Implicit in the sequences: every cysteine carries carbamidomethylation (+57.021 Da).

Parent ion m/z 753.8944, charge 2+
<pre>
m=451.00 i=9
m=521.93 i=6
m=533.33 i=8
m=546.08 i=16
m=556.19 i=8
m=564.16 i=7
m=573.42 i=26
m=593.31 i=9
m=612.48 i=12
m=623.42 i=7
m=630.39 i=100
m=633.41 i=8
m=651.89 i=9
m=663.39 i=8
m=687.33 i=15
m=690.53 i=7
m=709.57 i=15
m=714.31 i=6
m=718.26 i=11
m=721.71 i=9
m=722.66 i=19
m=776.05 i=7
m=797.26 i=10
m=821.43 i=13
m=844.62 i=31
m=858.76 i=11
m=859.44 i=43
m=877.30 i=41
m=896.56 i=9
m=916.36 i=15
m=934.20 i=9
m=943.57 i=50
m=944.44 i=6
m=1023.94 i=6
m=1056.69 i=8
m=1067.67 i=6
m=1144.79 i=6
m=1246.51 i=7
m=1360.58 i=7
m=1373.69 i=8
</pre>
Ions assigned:
573.42,y6
630.39,y7
844.62,y9
943.57,y10
1056.69,y11
451.00,b4
564.16,b5
663.39,b6
877.30,b8
1246.51,b12
1360.58,b14
556.19,y6-17
612.48,y7-18
714.31,y8-17
1373.69,y14-18
859.44,b8-18
916.36,b9-18
944.44,y10 M+1
Peptide candidates: {"DFSTIVITGPNTGGK": "99%"}
Precursor error: +1.1 ppm
Intensity explained: 64%
Protein match: Putative endonuclease MutS2 (mutSB, P94545)
Location: 327-341
Organism: Bacillus subtilis
Observed mass: 1505.774 Da

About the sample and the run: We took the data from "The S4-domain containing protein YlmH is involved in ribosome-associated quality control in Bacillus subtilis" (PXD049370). Source organism: Bacillus subtilis subsp. subtilis str. 168. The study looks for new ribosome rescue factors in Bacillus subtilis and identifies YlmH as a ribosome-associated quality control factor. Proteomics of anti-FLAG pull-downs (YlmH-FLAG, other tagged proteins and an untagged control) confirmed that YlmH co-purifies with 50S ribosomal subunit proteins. FLAG-tagged protein pulled down with anti-FLAG M2 beads from LB-grown cells, SDS-PAGE, in-gel trypsin digestion, C18 cleanup; Easy-nLC 1200, 50 cm C18 column, 60 min gradient, Q Exactive Plus, HCD, label-free. Sample conditions: strain: 168; material: cells; medium: LB; extract: anti-FLAG affinity pull-down, in-gel tryptic digest. Peptides were produced with trypsin as the protease. MS instrument: Q Exactive Plus. The fragment scans are low resolution (about ±0.5 m/z).